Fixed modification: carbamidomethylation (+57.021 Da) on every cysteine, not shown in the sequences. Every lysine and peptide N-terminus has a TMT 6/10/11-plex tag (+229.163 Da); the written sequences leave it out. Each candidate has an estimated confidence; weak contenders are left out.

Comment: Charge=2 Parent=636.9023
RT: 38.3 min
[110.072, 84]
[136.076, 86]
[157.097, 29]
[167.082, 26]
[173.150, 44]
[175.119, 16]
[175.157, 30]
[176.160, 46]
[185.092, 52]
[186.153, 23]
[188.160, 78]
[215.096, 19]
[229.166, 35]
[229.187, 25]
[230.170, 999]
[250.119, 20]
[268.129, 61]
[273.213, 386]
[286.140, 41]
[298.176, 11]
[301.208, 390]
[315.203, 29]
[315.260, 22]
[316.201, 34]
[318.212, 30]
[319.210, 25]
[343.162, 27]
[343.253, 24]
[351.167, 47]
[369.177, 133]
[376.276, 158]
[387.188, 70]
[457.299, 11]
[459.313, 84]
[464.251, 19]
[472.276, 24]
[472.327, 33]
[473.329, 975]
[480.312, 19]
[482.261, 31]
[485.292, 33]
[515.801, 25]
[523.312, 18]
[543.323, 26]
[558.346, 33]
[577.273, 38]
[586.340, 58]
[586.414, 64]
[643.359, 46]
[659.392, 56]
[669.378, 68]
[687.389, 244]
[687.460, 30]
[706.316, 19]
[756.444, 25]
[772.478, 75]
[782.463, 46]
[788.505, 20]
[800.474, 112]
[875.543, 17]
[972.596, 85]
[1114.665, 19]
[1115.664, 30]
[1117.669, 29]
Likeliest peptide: APSTTIPK
Chance of being right: 0.99
Mods: only the fixed ones; Calculated monoisotopic mass: 1271.7855 Da; Precursor mass error: +3.6 ppm; Explained intensity: 75%; Cleavages seen: 7 of 7; Protein's organism: Mus musculus; Precursor neutral mass: 1271.790 Da
Peaks accounted for:
[110.072, 84] "none"
[136.076, 86] "none"
[157.097, 29] "internal PS-28"
[167.082, 26] "internal PS-18"
[173.150, 44] "none"
[175.119, 16] "none"
[175.157, 30] "none"
[176.160, 46] "none"
[185.092, 52] "internal PS"
[186.153, 23] "none"
[188.160, 78] "none"
[215.096, 19] "none"
[229.166, 35] "none"
[229.187, 25] "none"
[230.170, 999] "whole tag"
[250.119, 20] "none"
[268.129, 61] "internal PST-18"
[273.213, 386] "a1"
[286.140, 41] "internal PST"
[298.176, 11] "none"
[301.208, 390] "b1"
[315.203, 29] "none"
[315.260, 22] "none"
[316.201, 34] "none"
[318.212, 30] "none"
[319.210, 25] "none"
[343.162, 27] "none"
[343.253, 24] "none"
[351.167, 47] "none"
[369.177, 133] "none"
[376.276, 158] "y1"
[387.188, 70] "internal PSTT"
[457.299, 11] "a3"
[459.313, 84] "none"
[464.251, 19] "none"
[472.276, 24] "none"
[472.327, 33] "none"
[473.329, 975] "y2"
[480.312, 19] "none"
[482.261, 31] "none"
[485.292, 33] "b3"
[515.801, 25] "none"
[523.312, 18] "none"
[543.323, 26] "none"
[558.346, 33] "a4"
[577.273, 38] "none"
[586.340, 58] "b4"
[586.414, 64] "y3"
[643.359, 46] "none"
[659.392, 56] "a5"
[669.378, 68] "b5-18"
[687.389, 244] "b5"
[687.460, 30] "y4"
[706.316, 19] "none"
[756.444, 25] "none"
[772.478, 75] "a6"
[782.463, 46] "b6-18"
[788.505, 20] "y5"
[800.474, 112] "b6"
[875.543, 17] "y6"
[972.596, 85] "y7"
[1114.665, 19] "none"
[1115.664, 30] "none"
[1117.669, 29] "none"

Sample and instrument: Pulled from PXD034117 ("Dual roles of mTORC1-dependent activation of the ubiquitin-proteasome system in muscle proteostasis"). Derived from Mus musculus. Sample details: material: skeletal muscle. Digested with trypsin. The measurements were made on Q Exactive HF.